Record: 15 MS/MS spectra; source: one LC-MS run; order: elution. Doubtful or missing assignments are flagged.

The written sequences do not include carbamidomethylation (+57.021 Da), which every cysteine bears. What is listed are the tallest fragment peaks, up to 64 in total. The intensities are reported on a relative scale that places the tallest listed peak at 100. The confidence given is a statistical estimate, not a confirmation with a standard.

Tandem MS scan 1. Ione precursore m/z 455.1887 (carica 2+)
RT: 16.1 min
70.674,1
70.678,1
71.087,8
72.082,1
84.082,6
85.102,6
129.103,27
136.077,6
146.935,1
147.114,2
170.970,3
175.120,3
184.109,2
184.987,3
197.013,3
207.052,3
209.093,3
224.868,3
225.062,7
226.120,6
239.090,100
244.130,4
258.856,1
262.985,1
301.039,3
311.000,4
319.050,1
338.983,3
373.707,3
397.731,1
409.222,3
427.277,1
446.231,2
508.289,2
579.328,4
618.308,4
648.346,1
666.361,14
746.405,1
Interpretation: not identified

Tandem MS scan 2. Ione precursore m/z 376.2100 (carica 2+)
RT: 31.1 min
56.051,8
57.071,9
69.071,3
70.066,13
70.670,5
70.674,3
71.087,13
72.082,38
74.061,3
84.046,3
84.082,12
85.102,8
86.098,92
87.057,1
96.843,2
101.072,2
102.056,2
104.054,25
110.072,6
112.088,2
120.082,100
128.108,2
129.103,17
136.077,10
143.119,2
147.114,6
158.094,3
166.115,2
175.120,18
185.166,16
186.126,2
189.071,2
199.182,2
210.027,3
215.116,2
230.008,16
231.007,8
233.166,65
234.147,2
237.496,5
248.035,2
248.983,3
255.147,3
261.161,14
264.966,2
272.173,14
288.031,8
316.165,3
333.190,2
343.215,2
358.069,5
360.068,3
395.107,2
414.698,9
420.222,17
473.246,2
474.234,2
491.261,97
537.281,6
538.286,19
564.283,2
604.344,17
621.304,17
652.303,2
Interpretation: FLASTGR
Match confidence: 85%
Could also be: none found
Modified residues: none
Fragment ions: imm. F 120.082, y5 491.261, imm. L/I 86.098, a2 233.166, y1 175.120, y4 420.222, y6 604.344, b2 261.161, y1-NH3 158.094, imm. T 74.061, y3-NH3 316.165, imm. R-NH3 112.088, y5-H2O 473.246, y5-NH3 474.234, y3 333.190, y2-NH3 215.116

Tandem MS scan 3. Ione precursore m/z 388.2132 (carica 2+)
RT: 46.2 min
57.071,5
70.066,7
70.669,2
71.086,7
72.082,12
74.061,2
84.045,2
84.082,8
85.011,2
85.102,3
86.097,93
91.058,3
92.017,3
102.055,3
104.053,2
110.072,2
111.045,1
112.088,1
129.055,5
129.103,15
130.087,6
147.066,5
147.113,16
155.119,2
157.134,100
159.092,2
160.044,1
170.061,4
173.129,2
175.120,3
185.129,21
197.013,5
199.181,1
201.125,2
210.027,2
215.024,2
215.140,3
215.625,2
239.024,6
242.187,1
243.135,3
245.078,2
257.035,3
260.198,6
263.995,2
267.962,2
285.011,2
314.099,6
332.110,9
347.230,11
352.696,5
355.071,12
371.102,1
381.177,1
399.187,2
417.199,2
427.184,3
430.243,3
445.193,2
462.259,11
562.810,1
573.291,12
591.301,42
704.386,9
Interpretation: ALEDSLK
Match confidence: 98%
Could also be: none found
Modified residues: none
Fragment ions: a2 157.134, imm. L/I 86.097, y5 591.301, b2 185.129, y1 147.113, y1-H2O 129.103, y5-H2O 573.291, y3 347.230, y4 462.259, int(EDS) 332.110, y6 704.386, imm. K-NH3 84.082, y2 260.198, int(EDS-H2O) 314.099, y1-NH3 130.087, y6++ 352.696, int(LE-CO) 215.140, imm. E 102.055, int(LE) 243.135, int(SL) 201.125, imm. E-H2O 84.045, int(SL-CO) 173.129, int(ED) 245.078, int(LEDS) 445.193, y2-H2O 242.187

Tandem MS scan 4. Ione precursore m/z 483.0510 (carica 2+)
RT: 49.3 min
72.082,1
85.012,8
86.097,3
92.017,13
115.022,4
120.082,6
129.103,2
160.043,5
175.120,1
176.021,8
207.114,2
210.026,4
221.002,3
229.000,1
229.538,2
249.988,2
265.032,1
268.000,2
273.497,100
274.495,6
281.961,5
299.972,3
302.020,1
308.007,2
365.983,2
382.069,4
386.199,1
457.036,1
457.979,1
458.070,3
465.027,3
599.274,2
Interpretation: no confident match

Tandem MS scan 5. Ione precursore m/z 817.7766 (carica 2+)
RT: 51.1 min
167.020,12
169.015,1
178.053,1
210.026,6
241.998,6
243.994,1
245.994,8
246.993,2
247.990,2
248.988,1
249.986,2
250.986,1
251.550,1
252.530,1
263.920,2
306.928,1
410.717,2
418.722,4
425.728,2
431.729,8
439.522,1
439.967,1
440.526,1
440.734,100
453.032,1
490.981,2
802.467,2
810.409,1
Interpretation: unknown

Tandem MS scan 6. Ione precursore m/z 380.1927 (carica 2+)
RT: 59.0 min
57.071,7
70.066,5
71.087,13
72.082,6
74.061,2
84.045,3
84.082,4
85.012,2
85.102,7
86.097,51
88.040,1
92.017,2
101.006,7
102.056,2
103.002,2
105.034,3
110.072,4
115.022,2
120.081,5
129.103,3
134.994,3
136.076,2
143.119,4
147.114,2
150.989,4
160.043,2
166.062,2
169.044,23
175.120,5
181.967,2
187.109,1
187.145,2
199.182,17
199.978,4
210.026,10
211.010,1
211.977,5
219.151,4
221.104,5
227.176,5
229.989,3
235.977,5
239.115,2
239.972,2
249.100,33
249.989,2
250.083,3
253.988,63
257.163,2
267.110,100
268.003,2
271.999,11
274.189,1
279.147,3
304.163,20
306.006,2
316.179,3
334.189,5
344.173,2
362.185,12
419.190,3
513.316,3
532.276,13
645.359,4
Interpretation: no reliable match

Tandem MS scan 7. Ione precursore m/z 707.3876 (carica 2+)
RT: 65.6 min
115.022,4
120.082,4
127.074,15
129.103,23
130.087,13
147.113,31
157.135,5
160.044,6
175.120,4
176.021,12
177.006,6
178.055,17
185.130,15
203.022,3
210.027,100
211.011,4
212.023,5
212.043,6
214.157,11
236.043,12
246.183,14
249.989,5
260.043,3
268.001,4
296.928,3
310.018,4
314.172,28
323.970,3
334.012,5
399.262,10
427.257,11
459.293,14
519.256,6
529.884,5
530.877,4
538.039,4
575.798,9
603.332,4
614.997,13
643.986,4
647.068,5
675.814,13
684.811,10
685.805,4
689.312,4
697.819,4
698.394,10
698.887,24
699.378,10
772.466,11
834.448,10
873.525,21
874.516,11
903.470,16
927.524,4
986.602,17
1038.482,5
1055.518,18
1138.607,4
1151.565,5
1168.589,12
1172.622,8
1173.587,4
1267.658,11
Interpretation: QIAINRDDELVK
Match confidence: 65%
Could also be: none found
Fragment ions: y1 147.113, y1-H2O 129.103, b9 1055.518, y2 246.183, y1-NH3 130.087, b10 1168.589, b11 1267.658, a2 214.157, b10-H2O++ 575.798, y10 1172.622, b9-H2O++ 519.256, b10-NH3 1151.565, b9-NH3 1038.482, y5 603.332

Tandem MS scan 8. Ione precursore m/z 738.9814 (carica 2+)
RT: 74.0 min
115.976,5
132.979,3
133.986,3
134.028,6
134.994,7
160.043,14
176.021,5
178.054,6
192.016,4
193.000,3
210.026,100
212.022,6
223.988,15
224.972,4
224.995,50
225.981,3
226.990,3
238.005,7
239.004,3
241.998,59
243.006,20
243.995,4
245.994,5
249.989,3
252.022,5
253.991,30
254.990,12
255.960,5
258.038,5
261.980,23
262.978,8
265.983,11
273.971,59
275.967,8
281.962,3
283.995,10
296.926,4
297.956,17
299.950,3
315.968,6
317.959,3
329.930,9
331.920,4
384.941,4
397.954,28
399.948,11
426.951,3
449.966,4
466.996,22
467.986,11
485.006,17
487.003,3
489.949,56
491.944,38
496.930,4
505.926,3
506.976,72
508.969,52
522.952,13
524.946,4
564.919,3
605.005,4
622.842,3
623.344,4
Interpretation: unknown

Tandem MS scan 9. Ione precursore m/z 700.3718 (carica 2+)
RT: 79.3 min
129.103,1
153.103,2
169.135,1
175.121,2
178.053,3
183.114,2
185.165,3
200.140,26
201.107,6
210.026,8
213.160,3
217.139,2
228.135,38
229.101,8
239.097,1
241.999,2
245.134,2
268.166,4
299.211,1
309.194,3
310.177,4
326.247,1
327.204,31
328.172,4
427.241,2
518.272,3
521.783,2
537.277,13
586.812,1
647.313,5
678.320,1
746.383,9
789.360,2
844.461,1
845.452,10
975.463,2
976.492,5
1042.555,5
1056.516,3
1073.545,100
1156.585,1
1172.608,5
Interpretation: no confident match

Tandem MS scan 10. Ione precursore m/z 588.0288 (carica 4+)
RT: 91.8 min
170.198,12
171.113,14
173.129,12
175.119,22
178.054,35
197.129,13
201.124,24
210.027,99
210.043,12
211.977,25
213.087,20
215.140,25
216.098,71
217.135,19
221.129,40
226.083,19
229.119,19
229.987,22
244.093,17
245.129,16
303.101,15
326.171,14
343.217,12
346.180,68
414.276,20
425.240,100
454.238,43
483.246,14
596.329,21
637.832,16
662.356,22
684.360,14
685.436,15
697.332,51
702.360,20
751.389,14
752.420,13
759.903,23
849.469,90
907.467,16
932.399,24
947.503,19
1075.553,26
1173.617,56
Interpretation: GLDGIEHCASMNAGSPGVLHGNR
Match confidence: 90%
Could also be: none found
Modified residues: only the fixed ones
Fragment ions: y8++ 425.240, y8 849.469, int(AGS) 216.098, y3 346.180, y1 175.119, y5 596.329, y4 483.246, b2 171.113, y7 752.420

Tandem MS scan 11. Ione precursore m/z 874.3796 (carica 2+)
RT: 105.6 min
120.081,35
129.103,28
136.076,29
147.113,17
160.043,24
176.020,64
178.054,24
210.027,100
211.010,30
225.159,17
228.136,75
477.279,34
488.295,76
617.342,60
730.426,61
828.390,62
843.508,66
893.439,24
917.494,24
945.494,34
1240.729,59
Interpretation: NINSDDNFFDDLYR
Match confidence: 60%
Could also be: none found
Fragment ions: b2 228.136, y6 828.390, imm. F 120.081, imm. Y 136.076

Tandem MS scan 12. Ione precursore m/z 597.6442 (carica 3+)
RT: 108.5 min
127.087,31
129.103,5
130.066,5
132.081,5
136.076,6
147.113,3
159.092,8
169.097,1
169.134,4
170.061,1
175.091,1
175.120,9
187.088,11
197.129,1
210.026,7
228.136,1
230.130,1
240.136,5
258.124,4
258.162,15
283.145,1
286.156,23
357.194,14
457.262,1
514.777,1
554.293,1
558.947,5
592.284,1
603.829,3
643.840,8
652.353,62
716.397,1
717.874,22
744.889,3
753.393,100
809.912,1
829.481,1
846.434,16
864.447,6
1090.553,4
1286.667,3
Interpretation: VWAMPVSRPYMLNAR
Match confidence: 98%
Could also be: none found
Modified residues: none
Fragment ions: y13++ 753.393, y11++ 652.353, b2 286.156, y12++ 717.874, y14++ 846.434, a2 258.162, b3 357.194, y1 175.120, y11-NH3++ 643.840, imm. W 159.092, y7 864.447, imm. Y 136.076, int(WA) 258.124, int(PV-CO) 169.134, y9-NH3 1090.553, y11-NH3 1286.667, y10++ 603.829, int(PV) 197.129, int(WA-CO) 230.130, int(LN) 228.136, y9++ 554.293

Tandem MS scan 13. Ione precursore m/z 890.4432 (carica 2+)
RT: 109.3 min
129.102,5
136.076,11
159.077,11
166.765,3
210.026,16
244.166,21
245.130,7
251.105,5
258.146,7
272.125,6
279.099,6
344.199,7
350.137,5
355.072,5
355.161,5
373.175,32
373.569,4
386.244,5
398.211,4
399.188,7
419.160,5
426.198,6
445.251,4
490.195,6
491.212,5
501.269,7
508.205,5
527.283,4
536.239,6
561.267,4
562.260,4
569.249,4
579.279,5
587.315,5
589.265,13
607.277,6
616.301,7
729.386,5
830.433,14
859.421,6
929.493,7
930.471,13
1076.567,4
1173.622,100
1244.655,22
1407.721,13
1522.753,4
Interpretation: no confident match

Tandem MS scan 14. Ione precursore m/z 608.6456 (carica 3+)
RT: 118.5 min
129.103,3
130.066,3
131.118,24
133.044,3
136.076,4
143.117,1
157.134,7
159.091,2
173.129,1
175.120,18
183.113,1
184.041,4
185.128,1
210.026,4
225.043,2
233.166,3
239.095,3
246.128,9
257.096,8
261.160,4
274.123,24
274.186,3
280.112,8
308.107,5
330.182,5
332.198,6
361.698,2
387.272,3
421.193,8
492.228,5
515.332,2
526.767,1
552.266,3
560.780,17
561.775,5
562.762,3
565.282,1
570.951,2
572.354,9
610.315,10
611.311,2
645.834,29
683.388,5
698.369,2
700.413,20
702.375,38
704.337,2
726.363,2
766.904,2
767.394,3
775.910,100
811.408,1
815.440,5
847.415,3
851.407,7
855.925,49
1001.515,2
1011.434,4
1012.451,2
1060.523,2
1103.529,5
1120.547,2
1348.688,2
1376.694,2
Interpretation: unidentified

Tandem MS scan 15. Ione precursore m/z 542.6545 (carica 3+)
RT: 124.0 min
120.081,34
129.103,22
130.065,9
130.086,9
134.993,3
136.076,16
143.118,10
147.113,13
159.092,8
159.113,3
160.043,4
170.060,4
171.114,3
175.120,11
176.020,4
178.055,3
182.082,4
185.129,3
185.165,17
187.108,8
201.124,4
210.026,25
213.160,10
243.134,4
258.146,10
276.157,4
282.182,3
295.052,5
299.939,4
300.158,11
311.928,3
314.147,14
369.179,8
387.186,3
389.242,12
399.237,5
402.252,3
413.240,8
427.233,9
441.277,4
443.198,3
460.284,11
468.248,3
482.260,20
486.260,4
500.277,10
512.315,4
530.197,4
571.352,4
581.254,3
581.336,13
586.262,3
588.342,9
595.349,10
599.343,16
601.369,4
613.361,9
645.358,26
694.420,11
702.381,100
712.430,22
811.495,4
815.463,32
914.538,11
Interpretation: VSLADLIVLGGGAAIEK
Match confidence: 99%
Could also be: none found
Modified residues: none
Fragment ions: y8 702.381, y9 815.463, y7 645.358, y1-H2O 129.103, b7 712.430, int(IV-CO) 185.165, b6 599.343, b6-H2O 581.336, y1 147.113, y3 389.242, y10 914.538, int(LAD) 300.158, b7-H2O 694.420, y4 460.284, int(IV) 213.160, int(LG-CO) 143.118, y2-H2O 258.146, y6 588.342, y1-NH3 130.086, b2 187.108, int(LADL) 413.240, y9-H2O++ 399.237, y2 276.157, int(DLIV) 441.277, int(IE) 243.134, b5 486.260, b8 811.495, a6 571.352, int(SL) 201.124, a2 159.113, int(LA) 185.129, b3-H2O 282.182, b5-H2O 468.248, int(LG) 171.114

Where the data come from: enzyme=trypsin. The spectra were recorded on Q Exactive.